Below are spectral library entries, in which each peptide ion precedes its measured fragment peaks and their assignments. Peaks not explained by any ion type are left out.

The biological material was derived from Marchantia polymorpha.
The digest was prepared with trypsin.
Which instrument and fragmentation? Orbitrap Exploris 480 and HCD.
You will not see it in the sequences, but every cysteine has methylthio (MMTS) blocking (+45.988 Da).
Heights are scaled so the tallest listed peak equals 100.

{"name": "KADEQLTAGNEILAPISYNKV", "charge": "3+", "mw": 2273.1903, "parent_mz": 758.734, "m_z": [129.0662, 136.0755, 149.0807, 183.1489, 201.1220, 211.1437, 216.0975, 226.0822, 244.0922, 301.1135, 315.1666, 360.2241, 372.1516, 410.7321, 461.2372, 572.2687, 579.2744, 610.3184, 635.8158, 683.3489, 685.3513, 703.3724, 786.3994, 820.4534, 857.4390, 891.4904, 914.4630, 1004.5787, 1028.4971, 1157.5397, 1253.6055, 1270.6233], "y": [9, 32, 16, 22, 13, 17, 17, 12, 12, 12, 12, 16, 13, 29, 16, 16, 55, 42, 12, 18, 41, 19, 28, 96, 26, 45, 18, 35, 38, 100, 13, 26], "annotation": ["internal AG", "imm Y", "b3-H2O(2+)", "internal PI-CO", "internal IS", "internal PI", "internal NE-CO", "internal NE-H2O", "internal NE", "internal GNE", "b3", "y3", "internal AGNE", "y7(2+)", "internal PISY", "b5", "b11(2+)", "y5", "b12(2+)", "b13-H2O(2+)", "b6", "internal PISYNK", "b7", "y7", "b8", "y8", "b9", "y9", "b10", "b11", "b12-NH3", "b12"]}
ID confidence: firm, 99%

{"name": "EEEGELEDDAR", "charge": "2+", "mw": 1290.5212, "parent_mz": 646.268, "m_z": [158.0923, 159.0762, 169.0605, 175.1186, 187.0710, 215.1382, 229.1287, 231.0971, 241.0814, 243.1330, 246.1555, 259.0919, 298.1028, 300.1546, 316.1129, 361.1821, 370.1237, 388.1346, 427.1448, 445.1552, 459.1827, 476.2087, 556.1860, 587.2418, 588.2285, 605.2511, 701.3100, 718.3351, 829.3658, 847.3774, 886.3879, 904.3986, 1015.4309, 1033.4408, 1162.4808], "y": [5, 5, 11, 22, 39, 3, 3, 54, 65, 6, 92, 30, 23, 3, 12, 31, 15, 4, 16, 3, 3, 39, 5, 14, 3, 81, 2, 100, 7, 24, 5, 90, 16, 55, 2], "annotation": ["y1-NH3", "internal EG-CO", "internal EG-H2O", "y1", "internal EG", "internal EL-CO", "y2-NH3", "a2", "b2-H2O", "internal EL", "y2", "b2", "internal EEG-H2O", "internal GEL", "internal EEG", "y3", "b3-H2O", "b3", "b4-H2O", "b4", "y4-NH3", "y4", "b5-H2O", "y5-H2O", "y5-NH3", "y5", "y6-NH3", "y6", "y7-H2O", "y7", "y8-H2O", "y8", "y9-H2O", "y9", "y10"]}
ID confidence: firm, 99%

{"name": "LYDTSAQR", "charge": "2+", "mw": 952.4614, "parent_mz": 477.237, "m_z": [136.0754, 158.0923, 175.1187, 189.0867, 200.1022, 217.0815, 249.1593, 251.1012, 277.1542, 279.0971, 286.1504, 303.1769, 357.1863, 374.2137, 375.1505, 392.1812, 411.6902, 444.2190, 461.2458, 544.2834, 545.2691, 562.2933, 633.2910, 659.3094, 660.2990, 677.3201, 822.3730, 840.3829], "y": [82, 2, 12, 2, 1, 2, 53, 2, 7, 4, 5, 2, 2, 5, 1, 3, 1, 1, 13, 2, 1, 45, 1, 10, 4, 100, 4, 40], "annotation": ["imm Y", "y1-NH3", "y1", "internal TS", "internal AQ", "internal DT", "a2", "internal YD-CO", "b2", "internal YD", "y2-NH3", "y2", "y3-NH3", "y3", "internal DTSA", "b3", "y7-H2O(2+)", "y4-NH3", "y4", "y5-H2O", "y5-NH3", "y5", "b6-H2O", "y6-H2O", "y6-NH3", "y6", "y7-H2O", "y7"]}
ID confidence: firm, 99%

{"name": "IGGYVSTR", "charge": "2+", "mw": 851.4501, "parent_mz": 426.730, "m_z": [136.0754, 143.1177, 158.0922, 171.1125, 175.1188, 228.1341, 259.1400, 278.1129, 346.1724, 363.1988, 462.2662, 625.3345, 682.3503, 739.3729], "y": [46, 8, 4, 16, 14, 7, 4, 10, 4, 15, 18, 5, 30, 100], "annotation": ["imm Y", "a2", "y1-NH3", "b2", "y1", "b3", "y2-NH3", "internal GGY", "y3-NH3", "y3", "y4", "y5", "y6", "y7"]}
ID confidence: firm, 99%

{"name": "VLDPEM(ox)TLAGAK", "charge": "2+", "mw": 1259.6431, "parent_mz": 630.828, "m_z": [129.1020, 130.0860, 147.1125, 185.0917, 185.1645, 199.1073, 201.1233, 213.0869, 213.1593, 227.1022, 229.1176, 275.1707, 328.1859, 342.1289, 346.2076, 374.1359, 435.2391, 458.2319, 459.2911, 467.2381, 475.1855, 524.7522, 560.3394, 643.3762, 707.3745, 772.4197, 836.4166, 869.4711, 933.4691, 984.4971, 1048.4958], "y": [20, 14, 23, 8, 100, 7, 5, 7, 37, 9, 8, 10, 18, 5, 15, 8, 19, 6, 9, 78, 4, 7, 15, 13, 20, 10, 20, 51, 59, 32, 32], "annotation": ["y1-H2O", "y1-NH3", "y1", "internal DP-CO", "a2", "internal PE-CO", "y2-NH3", "internal DP", "b2", "internal PE", "internal LD", "y3", "b3", "internal DPE", "y4", "internal PEM(ox)", "y9-CH4SO(2+)", "y9-H2O(2+)", "y5", "y9(2+)", "internal PEM(ox)T", "y10(2+)", "y6", "y7-CH4SO", "y7", "y8-CH4SO", "y8", "y9-CH4SO", "y9", "y10-CH4SO", "y10"]}
ID confidence: firm, 99%

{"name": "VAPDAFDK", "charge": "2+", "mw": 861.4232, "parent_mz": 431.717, "m_z": [120.0805, 129.1020, 130.0860, 143.1176, 147.1127, 171.1125, 185.0919, 187.0712, 213.0867, 244.1290, 262.1385, 263.1045, 284.1234, 334.1396, 337.6611, 346.6655, 382.1852, 409.2081, 449.1662, 480.2444, 546.2183, 595.2709, 674.3157, 692.3234, 745.3480, 763.3592], "y": [12, 21, 18, 100, 31, 45, 14, 7, 32, 6, 27, 2, 45, 6, 4, 94, 3, 25, 7, 50, 29, 71, 5, 78, 2, 14], "annotation": ["imm F", "y1-H2O", "y1-NH3", "a2", "y1", "b2", "internal PD-CO", "internal DA", "internal PD", "y2-H2O", "y2", "internal FD", "internal APD", "internal DAF", "y6-H2O(2+)", "y6(2+)", "y7(2+)", "y3", "internal DAFD", "y4", "internal PDAFD", "y5", "y6-H2O", "y6", "y7-H2O", "y7"]}
ID confidence: firm, 99%